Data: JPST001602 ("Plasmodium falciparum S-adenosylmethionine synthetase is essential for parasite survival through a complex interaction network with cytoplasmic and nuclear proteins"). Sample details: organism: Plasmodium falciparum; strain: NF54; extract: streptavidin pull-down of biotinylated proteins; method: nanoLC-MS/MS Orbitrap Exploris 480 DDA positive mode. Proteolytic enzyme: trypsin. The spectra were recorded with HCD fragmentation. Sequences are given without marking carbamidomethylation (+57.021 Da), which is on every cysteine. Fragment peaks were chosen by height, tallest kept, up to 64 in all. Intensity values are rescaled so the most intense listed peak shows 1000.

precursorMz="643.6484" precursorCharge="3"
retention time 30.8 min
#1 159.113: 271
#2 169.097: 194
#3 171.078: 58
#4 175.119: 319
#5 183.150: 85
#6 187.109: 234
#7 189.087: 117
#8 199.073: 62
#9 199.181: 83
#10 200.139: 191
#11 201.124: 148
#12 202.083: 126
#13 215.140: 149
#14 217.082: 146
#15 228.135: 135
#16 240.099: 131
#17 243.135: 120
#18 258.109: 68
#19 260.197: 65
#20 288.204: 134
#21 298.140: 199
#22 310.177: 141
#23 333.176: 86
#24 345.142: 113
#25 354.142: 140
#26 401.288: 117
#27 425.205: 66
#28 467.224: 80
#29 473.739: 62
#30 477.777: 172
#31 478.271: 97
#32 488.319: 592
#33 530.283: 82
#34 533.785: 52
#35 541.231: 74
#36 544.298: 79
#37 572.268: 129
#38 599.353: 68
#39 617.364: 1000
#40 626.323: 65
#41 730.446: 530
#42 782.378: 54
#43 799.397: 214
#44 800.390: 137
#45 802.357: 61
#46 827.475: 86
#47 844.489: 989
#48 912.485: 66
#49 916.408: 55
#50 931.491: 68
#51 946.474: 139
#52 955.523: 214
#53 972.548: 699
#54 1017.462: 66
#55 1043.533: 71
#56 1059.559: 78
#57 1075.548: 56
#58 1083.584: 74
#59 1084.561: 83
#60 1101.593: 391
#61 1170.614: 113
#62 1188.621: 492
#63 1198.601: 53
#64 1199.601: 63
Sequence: SNLKDEDNTINLFDYK
How sure: highly likely, 90%
Modifications: none
Elemental formula: C84H129N21O31
Monoisotopic mass: 1927.9163 Da
Mass error: +3.6 ppm
Explained intensity: 11%
Observed mass: 1927.923 Da
Residues the ladder does not order: S1-N2, L3-D7, N11-L12, Y15-K16
Fragment ions:
#1 159.113: 271 <n/a>
#2 169.097: 194 <n/a>
#3 171.078: 58 <n/a>
#4 175.119: 319 <n/a>
#5 183.150: 85 <n/a>
#6 187.109: 234 <n/a>
#7 189.087: 117 <n/a>
#8 199.073: 62 <n/a>
#9 199.181: 83 <n/a>
#10 200.139: 191 <n/a>
#11 201.124: 148 <n/a>
#12 202.083: 126 <b2>
#13 215.140: 149 <n/a>
#14 217.082: 146 <n/a>
#15 228.135: 135 <n/a>
#16 240.099: 131 <n/a>
#17 243.135: 120 <n/a>
#18 258.109: 68 <n/a>
#19 260.197: 65 <n/a>
#20 288.204: 134 <n/a>
#21 298.140: 199 <b3-NH3>
#22 310.177: 141 <y2>
#23 333.176: 86 <n/a>
#24 345.142: 113 <n/a>
#25 354.142: 140 <n/a>
#26 401.288: 117 <n/a>
#27 425.205: 66 <y3>
#28 467.224: 80 <n/a>
#29 473.739: 62 <n/a>
#30 477.777: 172 <n/a>
#31 478.271: 97 <n/a>
#32 488.319: 592 <n/a>
#33 530.283: 82 <n/a>
#34 533.785: 52 <n/a>
#35 541.231: 74 <n/a>
#36 544.298: 79 <n/a>
#37 572.268: 129 <y4>
#38 599.353: 68 <n/a>
#39 617.364: 1000 <n/a>
#40 626.323: 65 <n/a>
#41 730.446: 530 <n/a>
#42 782.378: 54 <y6-NH3>
#43 799.397: 214 <y6>
#44 800.390: 137 <n/a>
#45 802.357: 61 <b7>
#46 827.475: 86 <n/a>
#47 844.489: 989 <n/a>
#48 912.485: 66 <y7>
#49 916.408: 55 <b8>
#50 931.491: 68 <n/a>
#51 946.474: 139 <n/a>
#52 955.523: 214 <n/a>
#53 972.548: 699 <n/a>
#54 1017.462: 66 <b9>
#55 1043.533: 71 <n/a>
#56 1059.559: 78 <n/a>
#57 1075.548: 56 <n/a>
#58 1083.584: 74 <n/a>
#59 1084.561: 83 <n/a>
#60 1101.593: 391 <n/a>
#61 1170.614: 113 <n/a>
#62 1188.621: 492 <n/a>
#63 1198.601: 53 <n/a>
#64 1199.601: 63 <n/a>
Another precursor seems to contribute: VSEQNLESLIR/2 at m/z 644.35, with y1 175.119, b2 187.109, y2 288.204, y3 401.288, y4 488.319, y5 617.364, y6 730.446, y7 844.489, y8 972.548, y9 1101.593, y10 1188.621